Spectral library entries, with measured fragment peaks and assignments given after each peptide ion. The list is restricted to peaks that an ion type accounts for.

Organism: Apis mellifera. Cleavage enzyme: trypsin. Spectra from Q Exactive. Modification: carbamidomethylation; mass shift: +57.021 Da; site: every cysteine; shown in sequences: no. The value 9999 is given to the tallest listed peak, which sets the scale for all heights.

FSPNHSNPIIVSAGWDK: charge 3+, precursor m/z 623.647
(110.072 3154) (imm. H),
(120.081 9999) (imm. F),
(129.102 4494) (y1-H2O),
(130.086 1789) (y1-NH3),
(147.113 2468) (y1),
(159.091 2151) (imm. W),
(183.149 2571) (int(PI-CO)),
(199.180 2002) (int(II-CO)),
(207.113 2079) (a2),
(211.144 1190) (int(PI)),
(212.102 1081) (int(PN)),
(227.175 1150) (int(II)),
(235.108 696) (b2),
(262.140 1467) (y2),
(304.160 3242) (a3),
(441.195 1667) (b8++),
(448.217 712) (y3),
(505.238 2151) (y4),
(550.235 1410) (int(PNHSN)),
(576.275 2347) (y5),
(663.312 5922) (y6),
(762.370 4001) (y7),
(766.320 1852) (b7-H2O),
(784.334 4035) (b7),
(875.460 5424) (y8)
Assignment confidence: 0.99